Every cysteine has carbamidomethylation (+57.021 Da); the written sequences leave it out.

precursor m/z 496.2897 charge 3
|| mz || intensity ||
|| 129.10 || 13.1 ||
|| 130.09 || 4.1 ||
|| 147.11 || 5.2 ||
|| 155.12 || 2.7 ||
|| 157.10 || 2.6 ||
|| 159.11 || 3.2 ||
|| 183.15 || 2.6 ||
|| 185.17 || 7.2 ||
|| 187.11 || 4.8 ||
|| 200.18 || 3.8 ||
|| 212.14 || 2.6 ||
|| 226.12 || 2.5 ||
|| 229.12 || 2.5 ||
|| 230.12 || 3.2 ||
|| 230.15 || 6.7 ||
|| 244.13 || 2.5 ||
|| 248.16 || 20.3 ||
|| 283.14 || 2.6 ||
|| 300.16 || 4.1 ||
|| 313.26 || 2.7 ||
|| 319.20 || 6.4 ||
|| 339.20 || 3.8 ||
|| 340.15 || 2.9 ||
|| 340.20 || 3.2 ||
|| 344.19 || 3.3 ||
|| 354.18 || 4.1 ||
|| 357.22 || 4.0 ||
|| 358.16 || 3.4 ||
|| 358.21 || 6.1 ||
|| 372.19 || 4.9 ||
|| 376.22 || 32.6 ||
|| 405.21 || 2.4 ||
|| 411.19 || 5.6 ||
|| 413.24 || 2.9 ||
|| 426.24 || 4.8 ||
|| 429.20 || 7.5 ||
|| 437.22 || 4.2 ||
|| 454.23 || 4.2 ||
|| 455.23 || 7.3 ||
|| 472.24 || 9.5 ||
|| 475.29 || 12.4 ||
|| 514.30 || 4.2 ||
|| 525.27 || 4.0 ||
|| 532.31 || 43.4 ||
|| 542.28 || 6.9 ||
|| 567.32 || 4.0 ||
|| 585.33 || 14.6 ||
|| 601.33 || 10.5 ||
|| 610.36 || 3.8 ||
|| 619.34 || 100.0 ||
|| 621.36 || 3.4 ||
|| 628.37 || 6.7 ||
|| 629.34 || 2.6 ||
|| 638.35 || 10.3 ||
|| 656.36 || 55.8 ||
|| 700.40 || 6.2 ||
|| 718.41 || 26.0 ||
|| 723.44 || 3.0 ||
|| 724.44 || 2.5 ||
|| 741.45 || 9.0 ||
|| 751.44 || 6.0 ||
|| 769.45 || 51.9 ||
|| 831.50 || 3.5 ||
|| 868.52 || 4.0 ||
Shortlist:
1. KVEDLALVSGVGATK [0.99]
Mods: none | Molecular formula: C65H115N17O22 | Calculated mass: 1485.8403 Da | Precursor error: +4.7 ppm | Explained intensity: 86% | Source protein: Endonuclease/exonuclease/phosphatase family domain-containing protein 1 (EEPD1, Q7L9B9) | Protein positions: 76-90 | Neutral mass: 1485.847 Da | Residues the ladder does not order: K1-E3
Annotation: 147.11 y1; 248.16 y2; 319.20 y3; 376.22 y4; 475.29 y5; 532.31 y6; 619.34 y7; 718.41 y8; 831.50 y9; 357.22 b3; 472.24 b4; 585.33 b5; 656.36 b6; 769.45 b7; 868.52 b8; 129.10 y1-H2O; 130.09 y1-NH3; 230.15 y2-H2O; 358.21 y4-H2O; 514.30 y6-H2O; 601.33 y7-H2O; 700.40 y8-H2O; 339.20 b3-H2O; 454.23 b4-H2O; 567.32 b5-H2O; 638.35 b6-H2O; 751.44 b7-H2O; 200.18 a2; 628.37 a6; 741.45 a7; 157.10 internal-GV; 159.11 internal-VS-CO; 187.11 internal-VS; 226.12 internal-VSG-H2O; 229.12 internal-VE; 230.12 internal-GAT; 244.13 internal-VSG; 300.16 internal-DLA; 340.15 internal-EDL-H2O; 358.16 internal-EDL; 413.24 internal-DLAL; 429.20 internal-EDLA

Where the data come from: The material is from Homo sapiens. The peptides come from proteins digested with trypsin. The fragmentation method was HCD.